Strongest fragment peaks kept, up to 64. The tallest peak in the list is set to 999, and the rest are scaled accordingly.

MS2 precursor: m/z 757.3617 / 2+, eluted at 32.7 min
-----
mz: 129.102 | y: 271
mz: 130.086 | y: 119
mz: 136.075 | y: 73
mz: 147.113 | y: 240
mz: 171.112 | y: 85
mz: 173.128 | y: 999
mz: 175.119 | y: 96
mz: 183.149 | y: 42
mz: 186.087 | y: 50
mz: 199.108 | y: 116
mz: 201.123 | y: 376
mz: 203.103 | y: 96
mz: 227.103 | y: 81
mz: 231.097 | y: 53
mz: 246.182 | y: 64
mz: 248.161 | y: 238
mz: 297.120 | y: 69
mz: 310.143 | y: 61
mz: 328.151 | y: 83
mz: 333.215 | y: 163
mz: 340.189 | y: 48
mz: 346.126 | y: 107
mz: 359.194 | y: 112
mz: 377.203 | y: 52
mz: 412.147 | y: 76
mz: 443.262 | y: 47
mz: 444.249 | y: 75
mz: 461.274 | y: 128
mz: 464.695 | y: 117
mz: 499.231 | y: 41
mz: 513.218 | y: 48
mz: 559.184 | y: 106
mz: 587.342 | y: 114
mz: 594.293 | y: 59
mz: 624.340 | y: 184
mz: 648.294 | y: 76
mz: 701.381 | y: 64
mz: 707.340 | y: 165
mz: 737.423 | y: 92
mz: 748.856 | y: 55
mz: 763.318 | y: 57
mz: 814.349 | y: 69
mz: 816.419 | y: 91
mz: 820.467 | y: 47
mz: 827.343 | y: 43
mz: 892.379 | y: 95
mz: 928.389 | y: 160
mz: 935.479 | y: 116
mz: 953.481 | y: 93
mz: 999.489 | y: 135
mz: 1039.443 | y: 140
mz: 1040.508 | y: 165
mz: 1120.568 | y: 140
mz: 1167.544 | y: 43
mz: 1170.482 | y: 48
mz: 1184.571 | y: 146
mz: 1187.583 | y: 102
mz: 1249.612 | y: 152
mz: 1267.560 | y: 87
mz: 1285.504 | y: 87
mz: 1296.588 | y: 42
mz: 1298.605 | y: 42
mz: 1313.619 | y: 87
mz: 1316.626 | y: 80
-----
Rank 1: TVEGQDM(ox)LYQSVK [firm]
Chemical formula: C64H104N16O24S | Explained intensity: 51% | Bond coverage: 9 of 12 | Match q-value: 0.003 | Order taken from the database: T1-V2, G4-Q5, D6-M7
Annotation:
-----
mz: 129.102 | y: 271 | annotation: y1-H2O
mz: 130.086 | y: 119 | annotation: y1-NH3
mz: 136.075 | y: 73 | annotation: imm Y
mz: 147.113 | y: 240 | annotation: y1
mz: 171.112 | y: 85 | annotation: unknown
mz: 173.128 | y: 999 | annotation: a2
mz: 175.119 | y: 96 | annotation: unknown
mz: 183.149 | y: 42 | annotation: unknown
mz: 186.087 | y: 50 | annotation: int. GQ
mz: 199.108 | y: 116 | annotation: unknown
mz: 201.123 | y: 376 | annotation: b2
mz: 203.103 | y: 96 | annotation: unknown
mz: 227.103 | y: 81 | annotation: unknown
mz: 231.097 | y: 53 | annotation: unknown
mz: 246.182 | y: 64 | annotation: y2
mz: 248.161 | y: 238 | annotation: unknown
mz: 297.120 | y: 69 | annotation: unknown
mz: 310.143 | y: 61 | annotation: unknown
mz: 328.151 | y: 83 | annotation: unknown
mz: 333.215 | y: 163 | annotation: y3
mz: 340.189 | y: 48 | annotation: unknown
mz: 346.126 | y: 107 | annotation: unknown
mz: 359.194 | y: 112 | annotation: unknown
mz: 377.203 | y: 52 | annotation: unknown
mz: 412.147 | y: 76 | annotation: unknown
mz: 443.262 | y: 47 | annotation: y4-H2O
mz: 444.249 | y: 75 | annotation: y4-NH3
mz: 461.274 | y: 128 | annotation: y4
mz: 464.695 | y: 117 | annotation: unknown
mz: 499.231 | y: 41 | annotation: unknown
mz: 513.218 | y: 48 | annotation: unknown
mz: 559.184 | y: 106 | annotation: unknown
mz: 587.342 | y: 114 | annotation: unknown
mz: 594.293 | y: 59 | annotation: unknown
mz: 624.340 | y: 184 | annotation: y5
mz: 648.294 | y: 76 | annotation: y11-H2O^2+
mz: 701.381 | y: 64 | annotation: unknown
mz: 707.340 | y: 165 | annotation: unknown
mz: 737.423 | y: 92 | annotation: y6
mz: 748.856 | y: 55 | annotation: parent-NH3^2+
mz: 763.318 | y: 57 | annotation: unknown
mz: 814.349 | y: 69 | annotation: unknown
mz: 816.419 | y: 91 | annotation: unknown
mz: 820.467 | y: 47 | annotation: unknown
mz: 827.343 | y: 43 | annotation: unknown
mz: 892.379 | y: 95 | annotation: unknown
mz: 928.389 | y: 160 | annotation: unknown
mz: 935.479 | y: 116 | annotation: unknown
mz: 953.481 | y: 93 | annotation: unknown
mz: 999.489 | y: 135 | annotation: y8
mz: 1039.443 | y: 140 | annotation: unknown
mz: 1040.508 | y: 165 | annotation: unknown
mz: 1120.568 | y: 140 | annotation: y10-CH4SO
mz: 1167.544 | y: 43 | annotation: y10-NH3
mz: 1170.482 | y: 48 | annotation: unknown
mz: 1184.571 | y: 146 | annotation: y10
mz: 1187.583 | y: 102 | annotation: unknown
mz: 1249.612 | y: 152 | annotation: y11-CH4SO
mz: 1267.560 | y: 87 | annotation: unknown
mz: 1285.504 | y: 87 | annotation: unknown
mz: 1296.588 | y: 42 | annotation: y11-NH3
mz: 1298.605 | y: 42 | annotation: unknown
mz: 1313.619 | y: 87 | annotation: y11
mz: 1316.626 | y: 80 | annotation: unknown
-----

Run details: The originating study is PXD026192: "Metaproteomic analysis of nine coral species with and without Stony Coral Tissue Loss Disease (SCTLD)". Proteolytic enzyme: trypsin. The peptides were measured on Orbitrap Fusion Lumos.